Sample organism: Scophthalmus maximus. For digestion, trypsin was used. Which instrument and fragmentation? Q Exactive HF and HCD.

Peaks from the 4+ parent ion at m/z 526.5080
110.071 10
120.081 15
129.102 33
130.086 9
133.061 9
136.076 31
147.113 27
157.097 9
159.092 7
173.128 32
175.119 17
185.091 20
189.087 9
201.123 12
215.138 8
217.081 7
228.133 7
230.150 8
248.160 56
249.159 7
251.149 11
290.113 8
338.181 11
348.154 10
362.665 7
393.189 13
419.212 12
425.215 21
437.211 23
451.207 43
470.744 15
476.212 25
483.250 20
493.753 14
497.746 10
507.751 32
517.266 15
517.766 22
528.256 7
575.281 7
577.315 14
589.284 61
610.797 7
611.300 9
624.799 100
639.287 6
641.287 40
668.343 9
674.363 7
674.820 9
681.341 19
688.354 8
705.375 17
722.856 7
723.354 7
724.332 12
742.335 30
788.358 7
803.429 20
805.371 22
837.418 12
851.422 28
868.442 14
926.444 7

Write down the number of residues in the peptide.
It contains 17 residues.

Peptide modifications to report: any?
Yes, oxidation on M4.

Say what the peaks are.
immonium H (110.071), immonium Y (136.076), y1 (175.119), int. TS (189.087), int. IT (215.138), int. TD (217.081), int. HI (251.149), y2 (338.181), y6-H2O++ (362.665), b9+++ (393.189), y7-H2O++ (419.212), y3 (425.215), b7++ (451.207), b8++ (507.751), b9++ (589.284), b10++ (624.799), y5 (641.287), b11++ (681.341), b12-H2O++ (722.856), b12-NH3++ (723.354), y6 (742.335)

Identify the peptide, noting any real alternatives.
RHEM(+15.99)PPHIYAITDTSYR
Certainty: 99%
Competing matches: -

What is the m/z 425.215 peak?
m/z 425.215 is due to y3, that is, the last 3 residues (SYR), charge 1+.

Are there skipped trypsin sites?
Cleavage did not occur after R1; the total is 1.

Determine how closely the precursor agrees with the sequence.
Against the calculated m/z of 526.5074, the error is +1.2 ppm.

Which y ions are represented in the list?
y1, y2, y3, y5 and y6.